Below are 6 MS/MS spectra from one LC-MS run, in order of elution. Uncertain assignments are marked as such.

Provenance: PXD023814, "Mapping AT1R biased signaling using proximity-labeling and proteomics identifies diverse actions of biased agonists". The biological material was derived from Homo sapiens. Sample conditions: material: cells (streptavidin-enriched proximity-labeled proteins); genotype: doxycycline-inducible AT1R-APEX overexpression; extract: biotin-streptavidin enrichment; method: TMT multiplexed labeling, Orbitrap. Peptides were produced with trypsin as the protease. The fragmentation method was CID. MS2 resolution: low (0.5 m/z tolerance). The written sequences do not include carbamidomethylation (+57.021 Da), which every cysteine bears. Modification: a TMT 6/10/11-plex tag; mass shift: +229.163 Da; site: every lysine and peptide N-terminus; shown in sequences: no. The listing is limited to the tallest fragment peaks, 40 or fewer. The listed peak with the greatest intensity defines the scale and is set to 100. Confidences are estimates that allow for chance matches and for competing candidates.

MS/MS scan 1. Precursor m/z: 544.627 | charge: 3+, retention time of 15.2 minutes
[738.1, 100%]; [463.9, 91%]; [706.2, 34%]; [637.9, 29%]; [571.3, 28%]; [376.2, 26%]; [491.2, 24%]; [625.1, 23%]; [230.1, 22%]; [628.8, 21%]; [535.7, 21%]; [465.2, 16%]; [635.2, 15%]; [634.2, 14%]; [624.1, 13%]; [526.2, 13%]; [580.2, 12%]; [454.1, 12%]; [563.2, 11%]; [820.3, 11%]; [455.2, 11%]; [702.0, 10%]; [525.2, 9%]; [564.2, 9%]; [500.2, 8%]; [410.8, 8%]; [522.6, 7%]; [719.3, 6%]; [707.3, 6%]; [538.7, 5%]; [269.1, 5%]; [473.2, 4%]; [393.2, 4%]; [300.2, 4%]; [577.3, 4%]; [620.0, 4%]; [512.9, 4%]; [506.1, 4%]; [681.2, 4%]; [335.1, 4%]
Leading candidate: YLAEVAAGDDK, carrying a sodium ion in place of a proton (+21.982 Da) at an undetermined site (high)
Species: Homo sapiens
Peak labels:
mz,ion
376.2,y1
393.2,b1
463.9,y7 2+
465.2,b7-H2O 2+
473.2,y2-H2O
491.2,y2
506.1,b2
538.7,parent-H2O 3+
571.3,b9 2+
577.3,b3
628.8,b10 2+
706.2,b4
707.3,b4 13C

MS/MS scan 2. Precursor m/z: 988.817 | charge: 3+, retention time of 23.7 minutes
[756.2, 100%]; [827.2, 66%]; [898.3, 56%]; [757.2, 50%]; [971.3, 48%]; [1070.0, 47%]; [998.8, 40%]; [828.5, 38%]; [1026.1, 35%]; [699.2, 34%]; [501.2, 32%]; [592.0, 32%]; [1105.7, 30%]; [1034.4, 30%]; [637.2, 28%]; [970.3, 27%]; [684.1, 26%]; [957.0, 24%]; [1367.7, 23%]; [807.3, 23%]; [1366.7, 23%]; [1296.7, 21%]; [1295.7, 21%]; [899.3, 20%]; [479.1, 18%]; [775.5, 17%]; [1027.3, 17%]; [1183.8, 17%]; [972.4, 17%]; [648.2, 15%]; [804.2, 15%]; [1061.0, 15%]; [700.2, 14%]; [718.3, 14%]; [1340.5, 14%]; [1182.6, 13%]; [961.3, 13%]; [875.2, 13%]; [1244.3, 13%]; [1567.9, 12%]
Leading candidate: AAEPTANGGLALASIEDQGAAAGGYCGSR (very high)
Calculated mass: 2963.4246 Da | Species: Homo sapiens | Peptide ends: one end was not made by the enzyme | Residues the ladder does not order: A1-E3, T5-A11, S14-G19, G24-Y25, C26-R29
Peak labels:
mz,ion
479.1,y4
501.2,b3
592.0,b11 2+
699.2,y6
700.2,y6 13C
718.3,b14-H2O 2+
756.2,y7
757.2,y7 13C
827.2,y8
898.3,y9
899.3,y9 13C
998.8,b19 2+
1034.4,b20 2+
1070.0,b21 2+
1182.6,b11
1183.8,y25 2+
1295.7,b12
1366.7,b13
1367.7,b13 13C

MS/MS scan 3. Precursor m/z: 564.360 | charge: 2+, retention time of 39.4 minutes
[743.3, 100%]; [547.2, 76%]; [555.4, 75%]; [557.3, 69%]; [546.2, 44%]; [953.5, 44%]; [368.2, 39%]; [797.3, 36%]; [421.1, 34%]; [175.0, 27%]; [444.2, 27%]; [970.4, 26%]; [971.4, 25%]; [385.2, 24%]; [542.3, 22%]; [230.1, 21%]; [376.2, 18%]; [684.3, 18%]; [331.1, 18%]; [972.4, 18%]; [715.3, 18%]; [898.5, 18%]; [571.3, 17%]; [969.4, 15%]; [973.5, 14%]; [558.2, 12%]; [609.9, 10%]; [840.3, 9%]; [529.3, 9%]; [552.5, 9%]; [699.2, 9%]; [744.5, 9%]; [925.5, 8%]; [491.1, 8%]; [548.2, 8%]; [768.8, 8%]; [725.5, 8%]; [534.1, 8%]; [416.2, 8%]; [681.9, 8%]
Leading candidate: TLLWPLR (very high)
Calculated mass: 1126.7066 Da | Species: Homo sapiens | Peptide ends: one end was not made by the enzyme | Residues the ladder does not order: none
Peak labels:
mz,ion
175.0,y1
331.1,b1
385.2,y3
416.2,a2
444.2,b2
529.3,a3
555.4,parent-H2O 2+
557.3,b3
558.2,b3 13C
571.3,y4
684.3,y5
743.3,b4
744.5,b4 13C
797.3,y6
840.3,b5
925.5,a6
953.5,b6

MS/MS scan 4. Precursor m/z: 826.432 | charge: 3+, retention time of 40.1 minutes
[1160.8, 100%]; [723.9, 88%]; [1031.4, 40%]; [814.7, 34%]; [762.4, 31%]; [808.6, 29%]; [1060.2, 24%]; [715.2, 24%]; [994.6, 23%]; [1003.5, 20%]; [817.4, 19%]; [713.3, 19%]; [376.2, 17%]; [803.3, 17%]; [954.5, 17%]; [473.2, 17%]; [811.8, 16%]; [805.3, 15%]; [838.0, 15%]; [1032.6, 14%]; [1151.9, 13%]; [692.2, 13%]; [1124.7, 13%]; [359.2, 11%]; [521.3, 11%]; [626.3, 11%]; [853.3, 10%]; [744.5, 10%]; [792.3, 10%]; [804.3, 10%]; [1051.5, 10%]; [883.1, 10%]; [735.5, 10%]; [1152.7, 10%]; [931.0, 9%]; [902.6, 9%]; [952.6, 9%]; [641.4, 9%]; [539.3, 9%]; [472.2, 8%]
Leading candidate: ELTTEIDNNIEQISSYK + a sodium ion in place of a proton (+21.982 Da) (site open) (high)
Species: Homo sapiens
Peak labels:
mz,ion
359.2,b1
376.2,y1
472.2,b2
539.3,y2
626.3,y3
713.3,y4
723.9,y10 2+
762.4,b11 2+
803.3,b5
804.3,b5 13C
817.4,b12-H2O 2+
838.0,y12 2+
883.1,b13 2+
902.6,y13 2+
954.5,y6
994.6,y15-H2O 2+
1003.5,y15 2+
1031.4,b7
1060.2,y16 2+

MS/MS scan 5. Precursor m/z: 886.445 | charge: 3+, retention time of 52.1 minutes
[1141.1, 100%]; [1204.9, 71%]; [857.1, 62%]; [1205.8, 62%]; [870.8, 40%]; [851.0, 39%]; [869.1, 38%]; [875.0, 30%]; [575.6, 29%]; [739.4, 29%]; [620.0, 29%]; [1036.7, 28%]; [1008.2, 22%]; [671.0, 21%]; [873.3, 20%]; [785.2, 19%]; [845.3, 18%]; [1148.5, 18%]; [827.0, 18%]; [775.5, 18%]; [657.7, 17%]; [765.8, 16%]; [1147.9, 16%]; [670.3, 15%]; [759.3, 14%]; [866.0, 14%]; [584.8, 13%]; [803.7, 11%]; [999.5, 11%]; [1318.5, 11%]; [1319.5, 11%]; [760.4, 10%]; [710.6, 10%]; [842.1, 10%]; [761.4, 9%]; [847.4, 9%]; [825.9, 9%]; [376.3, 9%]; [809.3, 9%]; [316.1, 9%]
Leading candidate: IIEEAPATIATPAVFEHMEQCA (moderate)
Peak labels:
mz,ion
620.0,b10 2+ or y5-H2O
670.3,b11 2+
710.6,y12 2+
775.5,y6
1036.7,b8-H2O or y19 2+
1204.9,b20 2+
1318.5,y11
1319.5,y11 13C

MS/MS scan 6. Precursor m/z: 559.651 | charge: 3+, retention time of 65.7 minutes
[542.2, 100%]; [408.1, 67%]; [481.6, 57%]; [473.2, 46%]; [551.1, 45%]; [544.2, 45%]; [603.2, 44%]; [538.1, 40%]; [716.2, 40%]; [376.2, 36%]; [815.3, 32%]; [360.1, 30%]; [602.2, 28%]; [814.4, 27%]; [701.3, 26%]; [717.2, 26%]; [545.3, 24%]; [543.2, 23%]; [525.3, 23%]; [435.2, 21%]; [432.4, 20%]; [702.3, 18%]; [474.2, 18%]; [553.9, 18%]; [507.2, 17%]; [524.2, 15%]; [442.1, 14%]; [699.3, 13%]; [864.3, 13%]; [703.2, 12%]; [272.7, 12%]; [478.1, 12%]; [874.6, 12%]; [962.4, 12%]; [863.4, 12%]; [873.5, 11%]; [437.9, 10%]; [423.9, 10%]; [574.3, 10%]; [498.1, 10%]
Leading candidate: VLMQLFNEINAR (very high)
Calculated mass: 1675.9283 Da | Species: Homo sapiens | Peptide ends: one end was not made by the enzyme | Residues the ladder does not order: V1-L2, M3-Q4, N10-R12
Peak labels:
mz,ion
360.1,y3
432.4,y7 2+
442.1,b2
473.2,y4
474.2,y4 13C
481.6,b6 2+
538.1,b7 2+
553.9,parent-H2O 3+
602.2,y5
603.2,b8 2+
699.3,y6-NH3
701.3,b4
716.2,y6
814.4,b5
863.4,y7